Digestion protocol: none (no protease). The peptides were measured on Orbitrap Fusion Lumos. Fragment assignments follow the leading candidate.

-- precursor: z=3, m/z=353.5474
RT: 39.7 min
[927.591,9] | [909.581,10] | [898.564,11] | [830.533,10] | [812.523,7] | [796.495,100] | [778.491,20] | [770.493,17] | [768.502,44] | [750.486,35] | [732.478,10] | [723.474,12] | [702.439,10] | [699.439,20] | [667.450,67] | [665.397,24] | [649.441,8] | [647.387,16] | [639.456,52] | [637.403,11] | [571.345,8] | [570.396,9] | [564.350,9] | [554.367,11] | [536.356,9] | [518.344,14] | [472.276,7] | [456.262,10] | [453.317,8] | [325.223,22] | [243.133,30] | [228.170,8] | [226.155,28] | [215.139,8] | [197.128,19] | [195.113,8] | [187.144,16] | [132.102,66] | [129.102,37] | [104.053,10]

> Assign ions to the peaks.
104.05 is imm M, 132.10 is y1, 243.13 is y2-H2O, 456.26 is b4, 702.44 is y6, 812.52 is y7-H2O, 830.53 is y7, 909.58 is y8-H2O, 927.59 is y8

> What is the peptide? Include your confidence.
{"MPKVKTIEL": 0.99}

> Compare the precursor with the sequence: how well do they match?
m/z (calc) = 353.5475; error = -0.2 ppm.